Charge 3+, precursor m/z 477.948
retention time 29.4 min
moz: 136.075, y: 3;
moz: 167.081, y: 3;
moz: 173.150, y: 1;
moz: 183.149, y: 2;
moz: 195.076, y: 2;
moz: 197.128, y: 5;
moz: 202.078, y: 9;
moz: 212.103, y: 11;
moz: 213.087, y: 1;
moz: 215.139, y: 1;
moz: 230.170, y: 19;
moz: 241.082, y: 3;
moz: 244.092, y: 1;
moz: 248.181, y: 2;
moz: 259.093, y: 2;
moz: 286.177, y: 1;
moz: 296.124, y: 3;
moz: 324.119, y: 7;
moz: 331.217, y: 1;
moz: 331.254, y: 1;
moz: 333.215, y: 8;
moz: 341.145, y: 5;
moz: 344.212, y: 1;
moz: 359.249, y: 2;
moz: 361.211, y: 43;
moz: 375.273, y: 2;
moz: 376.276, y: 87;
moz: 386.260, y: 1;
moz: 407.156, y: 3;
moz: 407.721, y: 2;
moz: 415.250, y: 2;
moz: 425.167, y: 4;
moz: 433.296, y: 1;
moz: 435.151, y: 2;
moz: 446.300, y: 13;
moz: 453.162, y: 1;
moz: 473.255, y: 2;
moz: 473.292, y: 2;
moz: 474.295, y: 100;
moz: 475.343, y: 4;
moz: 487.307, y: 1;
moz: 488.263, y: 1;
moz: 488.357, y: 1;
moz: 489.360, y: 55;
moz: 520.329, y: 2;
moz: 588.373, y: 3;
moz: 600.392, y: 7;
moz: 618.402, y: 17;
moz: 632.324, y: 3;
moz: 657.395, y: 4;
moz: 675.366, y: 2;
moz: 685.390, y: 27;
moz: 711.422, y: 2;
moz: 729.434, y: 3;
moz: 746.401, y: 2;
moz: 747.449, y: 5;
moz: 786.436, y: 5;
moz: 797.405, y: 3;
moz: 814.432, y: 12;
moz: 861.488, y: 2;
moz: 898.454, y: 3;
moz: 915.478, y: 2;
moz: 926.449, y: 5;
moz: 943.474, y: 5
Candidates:
- (+229.16)-MIPNEEIK(+229.16)	confident
Mods: a TMT 6/10/11-plex tag on the N-terminus and a TMT 6/10/11-plex tag on K8 | Molecular formula: C58[13C]8H112N12[15N]2O18S | Explained intensity: 83% | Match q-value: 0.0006 | Residues the ladder does not order: none
Peak identities:
  212.103 int PN
  230.170 intact tag
  241.082 int EE-H2O
  244.092 int NE
  259.093 int EE
  333.215 a1
  341.145 int PNE
  359.249 y1-NH3
  361.211 b1
  376.276 y1
  446.300 a2
  474.295 b2
  489.360 y2
  600.392 y3-H2O
  618.402 y3
  657.395 a4
  685.390 b4
  729.434 y4-H2O
  747.449 y4
  786.436 a5
  797.405 b5-NH3
  814.432 b5
  861.488 y5
  915.478 a6
  926.449 b6-NH3
  943.474 b6

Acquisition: The sample derives from Chryseobacterium sp. P567. Conditions of this sample: strain: WX1; material: cells; time: 24 h; medium: doxycycline degradation medium. Enzyme used for proteolysis: trypsin. The peptide ions were fragmented by HCD; the mass spectrometer was Orbitrap Exploris 480.